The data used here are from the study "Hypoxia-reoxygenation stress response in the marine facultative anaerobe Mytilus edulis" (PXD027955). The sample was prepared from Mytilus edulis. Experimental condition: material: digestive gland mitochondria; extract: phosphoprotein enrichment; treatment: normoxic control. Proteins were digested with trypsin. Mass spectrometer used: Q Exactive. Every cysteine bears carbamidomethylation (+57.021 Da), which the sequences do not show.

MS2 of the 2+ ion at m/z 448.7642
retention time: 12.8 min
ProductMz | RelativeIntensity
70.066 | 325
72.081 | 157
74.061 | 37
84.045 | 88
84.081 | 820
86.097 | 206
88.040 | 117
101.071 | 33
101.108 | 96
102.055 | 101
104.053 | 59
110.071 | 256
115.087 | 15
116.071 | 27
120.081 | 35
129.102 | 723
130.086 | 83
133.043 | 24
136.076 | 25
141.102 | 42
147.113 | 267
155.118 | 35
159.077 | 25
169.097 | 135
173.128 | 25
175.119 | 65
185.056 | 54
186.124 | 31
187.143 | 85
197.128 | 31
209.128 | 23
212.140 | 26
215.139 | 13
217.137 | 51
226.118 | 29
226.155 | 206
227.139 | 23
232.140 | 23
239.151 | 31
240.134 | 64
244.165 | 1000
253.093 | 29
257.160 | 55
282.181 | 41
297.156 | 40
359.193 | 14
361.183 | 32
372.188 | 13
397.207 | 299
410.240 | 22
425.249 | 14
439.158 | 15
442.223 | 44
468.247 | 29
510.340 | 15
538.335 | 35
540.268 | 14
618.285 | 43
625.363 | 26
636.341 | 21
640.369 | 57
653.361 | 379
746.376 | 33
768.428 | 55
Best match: KGAPAIDPK
Reliability: confident, 99%
Elemental formula: C40H69N11O12
Error: +1.3 ppm
Bond coverage: 7 of 8
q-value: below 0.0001
Species: Mytilus edulis
Order not shown by the fragments: P4-A5
Ions assigned:
70.066: immonium P
84.081: immonium K-17
86.097: immonium L/I
88.040: immonium D
101.108: a1
129.102: y1-18
130.086: y1-17
147.113: y1
169.097: b2-17
186.124: b2
226.118: GAP internal
226.155: y2-18
227.139: y2-17
239.151: b3-18
240.134: b3-17
244.165: y2
257.160: b3
282.181: PAI internal
297.156: GAPA internal
359.193: y3
397.207: PAID internal
425.249: b5
510.340: a6
538.335: b6
625.363: a7
636.341: b7-17
640.369: y6
653.361: b7
768.428: y8